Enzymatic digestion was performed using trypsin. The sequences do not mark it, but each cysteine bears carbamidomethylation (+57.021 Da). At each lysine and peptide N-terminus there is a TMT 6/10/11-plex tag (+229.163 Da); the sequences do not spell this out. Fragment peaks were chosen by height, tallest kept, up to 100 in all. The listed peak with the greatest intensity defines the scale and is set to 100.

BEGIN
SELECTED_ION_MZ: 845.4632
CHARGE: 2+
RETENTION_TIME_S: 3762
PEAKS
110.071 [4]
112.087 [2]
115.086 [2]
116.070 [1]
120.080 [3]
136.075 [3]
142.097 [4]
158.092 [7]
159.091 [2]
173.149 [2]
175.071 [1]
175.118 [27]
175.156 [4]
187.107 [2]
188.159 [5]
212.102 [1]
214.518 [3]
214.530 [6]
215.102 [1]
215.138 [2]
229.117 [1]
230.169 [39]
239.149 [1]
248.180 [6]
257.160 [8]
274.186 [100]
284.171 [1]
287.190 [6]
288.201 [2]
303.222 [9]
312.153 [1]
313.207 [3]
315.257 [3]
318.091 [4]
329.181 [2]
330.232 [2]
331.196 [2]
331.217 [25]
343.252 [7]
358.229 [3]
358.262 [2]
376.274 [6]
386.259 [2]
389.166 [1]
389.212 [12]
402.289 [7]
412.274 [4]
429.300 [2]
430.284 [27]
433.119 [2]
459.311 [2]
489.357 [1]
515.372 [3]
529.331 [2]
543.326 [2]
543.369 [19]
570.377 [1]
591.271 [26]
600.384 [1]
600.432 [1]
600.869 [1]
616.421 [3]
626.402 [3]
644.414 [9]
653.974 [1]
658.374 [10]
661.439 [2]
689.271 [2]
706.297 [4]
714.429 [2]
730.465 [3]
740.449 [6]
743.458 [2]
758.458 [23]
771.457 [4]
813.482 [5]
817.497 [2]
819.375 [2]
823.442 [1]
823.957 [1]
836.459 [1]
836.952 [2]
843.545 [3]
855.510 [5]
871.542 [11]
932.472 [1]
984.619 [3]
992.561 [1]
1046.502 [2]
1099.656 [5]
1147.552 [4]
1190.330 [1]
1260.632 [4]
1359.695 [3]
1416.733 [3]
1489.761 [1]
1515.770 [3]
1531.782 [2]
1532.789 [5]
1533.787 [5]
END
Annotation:
274.186,y2+
230.169,cleaved tag
175.118,y1+
430.284,b2+
591.271,y5+
331.217,b1+
758.458,b5+
543.369,b3+
389.212,y3+
871.542,b6+
644.414,b4+
303.222,a1+
257.160,y2-NH3+
158.092,y1-NH3+
402.289,a2+
740.449,b5-H2O+
1099.656,b8+
1260.632,y11+
1147.552,y10+
412.274,b2-H2O+
706.297,y6+
318.091,int. DSD
843.545,a6+
730.465,a5+
1359.695,y12+
1416.733,b11+
626.402,b4-H2O+
515.372,a3+
984.619,b7+
616.421,a4+
187.107,int. DV-CO
819.375,y7+
112.087,immonium R-NH3
433.119,int. DSDD
215.138,int. LT
1046.502,y9+
836.952,p-NH3++
329.181,int. LTN
689.271,y6-NH3+
215.102,int. DV
932.472,y8+
836.459,p-H2O++
229.117,int. LD
Possible peptides:
  TVLTNLLDSDDVR [99%]
Theoretical neutral mass: 1688.9148 Da; Precursor error: -1.7 ppm; Share of listed intensity explained: 73%; Backbone bonds with an ion: 11 of 12; Precursor neutral mass: 1688.912 Da